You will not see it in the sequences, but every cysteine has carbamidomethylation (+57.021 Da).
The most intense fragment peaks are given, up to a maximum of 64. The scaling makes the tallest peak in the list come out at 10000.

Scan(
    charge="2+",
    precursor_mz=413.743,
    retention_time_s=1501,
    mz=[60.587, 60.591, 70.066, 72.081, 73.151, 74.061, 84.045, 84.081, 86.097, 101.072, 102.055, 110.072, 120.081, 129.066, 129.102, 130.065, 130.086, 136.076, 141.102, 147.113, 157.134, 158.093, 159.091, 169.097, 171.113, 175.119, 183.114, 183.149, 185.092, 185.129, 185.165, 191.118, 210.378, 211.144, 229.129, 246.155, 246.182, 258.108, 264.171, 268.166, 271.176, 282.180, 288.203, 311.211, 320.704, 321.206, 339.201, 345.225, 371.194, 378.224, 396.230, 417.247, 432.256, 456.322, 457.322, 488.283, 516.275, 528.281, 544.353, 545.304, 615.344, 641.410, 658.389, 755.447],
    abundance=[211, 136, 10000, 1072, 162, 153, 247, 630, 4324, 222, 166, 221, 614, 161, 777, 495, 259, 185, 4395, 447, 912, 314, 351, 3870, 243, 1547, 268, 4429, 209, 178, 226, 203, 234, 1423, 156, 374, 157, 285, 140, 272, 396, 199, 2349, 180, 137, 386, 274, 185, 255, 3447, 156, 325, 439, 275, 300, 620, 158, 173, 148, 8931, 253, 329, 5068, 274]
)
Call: APLGAELR
Probability: 99%
Monoisotopic mass: 825.4709 Da
Precursor neutral mass: 825.471 Da
Peptide ends: one end was not made by the enzyme
Order not fixed by the main ion series: none
Peak identities: P immonium = 70.066 | E-H2O immonium = 84.045 | L/I immonium = 86.097 | internal GA-CO = 101.072 | E immonium = 102.055 | internal GA = 129.066 | a_2 = 141.102 | y_1-NH3 = 158.093 | b_2 = 169.097 | internal LG = 171.113 | y_1 = 175.119 | internal PL-CO = 183.149 | internal PL = 211.144 | internal GAE = 258.108 | b_3-H2O = 264.171 | internal PLG = 268.166 | y_2-NH3 = 271.176 | b_3 = 282.180 | y_2 = 288.203 | b_4 = 339.201 | internal LGAE = 371.194 | y_7++ = 378.224 | y_3 = 417.247 | y_4 = 488.283 | y_5-NH3 = 528.281 | y_5 = 545.304 | y_6 = 658.389 | y_7 = 755.447

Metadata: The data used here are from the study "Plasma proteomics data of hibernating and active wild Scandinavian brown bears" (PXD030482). Sample organism: Ursus arctos arctos. Sample conditions: material: blood plasma (EDTA); extract: 50K MWCO filter permeate. Proteolysis was carried out with trypsin. MS instrument: Q Exactive HF | fragmentation: HCD.